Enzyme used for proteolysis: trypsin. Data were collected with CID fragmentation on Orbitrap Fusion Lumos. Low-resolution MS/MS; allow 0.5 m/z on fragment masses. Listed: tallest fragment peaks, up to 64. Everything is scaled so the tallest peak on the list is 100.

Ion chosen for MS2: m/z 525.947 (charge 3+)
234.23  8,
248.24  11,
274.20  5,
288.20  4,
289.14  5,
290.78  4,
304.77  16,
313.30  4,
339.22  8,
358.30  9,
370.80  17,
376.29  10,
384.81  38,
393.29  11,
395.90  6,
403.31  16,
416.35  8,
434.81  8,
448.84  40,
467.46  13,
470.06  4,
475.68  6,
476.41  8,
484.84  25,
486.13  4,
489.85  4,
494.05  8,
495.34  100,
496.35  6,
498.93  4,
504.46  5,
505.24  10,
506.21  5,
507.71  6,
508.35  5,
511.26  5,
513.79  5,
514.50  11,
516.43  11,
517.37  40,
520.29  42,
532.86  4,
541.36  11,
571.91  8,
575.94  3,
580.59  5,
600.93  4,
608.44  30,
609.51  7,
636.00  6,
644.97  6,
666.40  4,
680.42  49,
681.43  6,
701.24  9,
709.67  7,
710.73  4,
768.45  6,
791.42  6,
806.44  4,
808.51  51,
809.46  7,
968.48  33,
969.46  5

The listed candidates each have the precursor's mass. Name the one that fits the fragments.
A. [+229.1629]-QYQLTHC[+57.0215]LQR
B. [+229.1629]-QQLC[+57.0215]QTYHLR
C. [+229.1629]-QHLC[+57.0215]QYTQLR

Pick C, [+229.1629]-QHLC[+57.0215]QYTQLR. b and y ions that find a matching peak: 7 for A, 6 for B and 19 for C.

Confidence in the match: 99%
Peak assignments: 288.20 -> y2 | 416.35 -> y3 | 517.37 -> y4 | 680.42 -> y5 | 808.51 -> y6 | 968.48 -> y7 | 484.84 -> y7^2 | 541.36 -> y8^2 | 358.30 -> b1 | 495.34 -> b2 | 248.24 -> b2^2 | 608.44 -> b3 | 304.77 -> b3^2 | 768.45 -> b4 | 384.81 -> b4^2 | 448.84 -> b5^2 | 644.97 -> b8^2 | 701.24 -> b9^2 | 791.42 -> y6-NH3 | 571.91 -> b7-H2O^2 | 520.29 -> prec-H2O^3 | 496.35 -> b2 M+1 | 609.51 -> b3 M+1 | 681.43 -> y5 M+1 | 809.46 -> y6 M+1 | 969.46 -> y7 M+1